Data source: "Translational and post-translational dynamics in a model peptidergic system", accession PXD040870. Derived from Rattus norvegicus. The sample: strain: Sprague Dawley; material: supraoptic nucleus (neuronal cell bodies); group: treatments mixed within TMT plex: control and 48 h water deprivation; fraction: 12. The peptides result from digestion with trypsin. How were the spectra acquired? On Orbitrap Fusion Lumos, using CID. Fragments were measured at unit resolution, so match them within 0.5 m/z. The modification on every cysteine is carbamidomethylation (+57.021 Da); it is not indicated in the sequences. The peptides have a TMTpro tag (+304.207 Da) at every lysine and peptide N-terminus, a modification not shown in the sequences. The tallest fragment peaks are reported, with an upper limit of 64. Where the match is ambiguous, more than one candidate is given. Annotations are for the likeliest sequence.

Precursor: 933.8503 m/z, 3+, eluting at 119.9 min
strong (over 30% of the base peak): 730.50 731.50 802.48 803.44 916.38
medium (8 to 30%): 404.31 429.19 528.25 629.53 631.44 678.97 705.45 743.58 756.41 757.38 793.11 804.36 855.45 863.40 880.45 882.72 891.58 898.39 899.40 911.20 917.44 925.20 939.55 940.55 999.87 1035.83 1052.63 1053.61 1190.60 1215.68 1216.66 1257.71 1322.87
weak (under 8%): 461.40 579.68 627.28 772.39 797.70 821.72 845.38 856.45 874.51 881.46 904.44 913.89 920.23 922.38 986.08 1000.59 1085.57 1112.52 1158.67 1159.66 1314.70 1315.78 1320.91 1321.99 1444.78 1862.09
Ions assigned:
m/z 404.31: b1
m/z 629.53: b9²⁺
m/z 631.44: b3
m/z 678.97: b10²⁺
m/z 705.45: y7
m/z 730.50: b4
m/z 731.50: b4+i
m/z 743.58: b11²⁺
m/z 793.11: b12²⁺
m/z 802.48: y8
m/z 803.44: y8+i
m/z 821.72: y15²⁺
m/z 874.51: b13²⁺
m/z 939.55: y9
m/z 999.87: b15²⁺
m/z 1035.83: y19²⁺
m/z 1052.63: y10
m/z 1053.61: y10+i
m/z 1085.57: y20²⁺
m/z 1158.67: b8
m/z 1159.66: b8+i
m/z 1215.68: y11
m/z 1257.71: b9
m/z 1314.70: y12
m/z 1315.78: y12+i
Interpretation: VQVVPESDVVEVYLHPGAVVFGR, 99%
Modifications: only the fixed ones | Molecular formula: C123[13C]7H204N30[15N]2O36 | Theoretical neutral mass: 2798.5292 Da | Cleavages seen: 12 of 22 | Source protein: Mitochondrial inner membrane m-AAA protease component paraplegin (Spg7, Q7TT47) | Position in protein: 183-205 | Taxon: Rattus norvegicus